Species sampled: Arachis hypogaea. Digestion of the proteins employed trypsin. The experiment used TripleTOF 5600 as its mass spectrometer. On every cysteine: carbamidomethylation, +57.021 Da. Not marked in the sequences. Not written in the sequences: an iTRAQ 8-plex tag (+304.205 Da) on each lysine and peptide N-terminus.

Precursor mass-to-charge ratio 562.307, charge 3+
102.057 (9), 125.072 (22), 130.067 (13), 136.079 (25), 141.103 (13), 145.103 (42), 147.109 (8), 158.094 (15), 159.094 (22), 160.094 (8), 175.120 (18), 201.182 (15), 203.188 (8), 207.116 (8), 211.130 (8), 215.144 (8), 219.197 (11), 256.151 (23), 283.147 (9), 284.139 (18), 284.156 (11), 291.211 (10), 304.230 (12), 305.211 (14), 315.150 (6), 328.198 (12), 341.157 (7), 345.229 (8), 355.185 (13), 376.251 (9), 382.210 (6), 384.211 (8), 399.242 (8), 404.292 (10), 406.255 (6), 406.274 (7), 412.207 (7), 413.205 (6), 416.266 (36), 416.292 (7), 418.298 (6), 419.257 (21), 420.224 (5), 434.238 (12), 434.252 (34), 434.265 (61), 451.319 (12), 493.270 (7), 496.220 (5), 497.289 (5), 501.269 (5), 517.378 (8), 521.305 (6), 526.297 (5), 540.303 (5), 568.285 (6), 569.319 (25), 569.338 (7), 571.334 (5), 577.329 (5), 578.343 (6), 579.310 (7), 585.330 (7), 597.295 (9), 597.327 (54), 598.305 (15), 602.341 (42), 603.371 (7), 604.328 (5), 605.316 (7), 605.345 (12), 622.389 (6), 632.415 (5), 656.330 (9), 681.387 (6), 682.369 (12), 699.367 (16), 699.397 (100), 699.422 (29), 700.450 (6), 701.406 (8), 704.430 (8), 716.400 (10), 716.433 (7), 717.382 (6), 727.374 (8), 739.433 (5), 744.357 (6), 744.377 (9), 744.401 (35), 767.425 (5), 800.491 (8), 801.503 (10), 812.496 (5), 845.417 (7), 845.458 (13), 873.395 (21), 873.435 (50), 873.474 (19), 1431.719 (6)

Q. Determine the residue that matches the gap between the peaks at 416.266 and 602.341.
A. For a gap of 186.075, the match is tryptophan (W), with residue mass 186.079.

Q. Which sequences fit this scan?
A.
* EYFEIPWAGLR: almost certain

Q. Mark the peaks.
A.
* 102.057 = immonium E
* 136.079 = immonium Y
* 158.094 = y1-NH3
* 159.094 = immonium W
* 175.120 = y1
* 328.198 = y3-NH3
* 345.229 = y3
* 399.242 = y4-NH3
* 406.255 = a1
* 416.266 = y4
* 434.252 = b1
* 569.319 = a2
* 579.310 = b2-H2O
* 597.327 = b2
* 602.341 = y5
* 682.369 = y6-NH3
* 699.397 = y6
* 716.400 = a3
* 744.377 = b3
* 873.435 = b4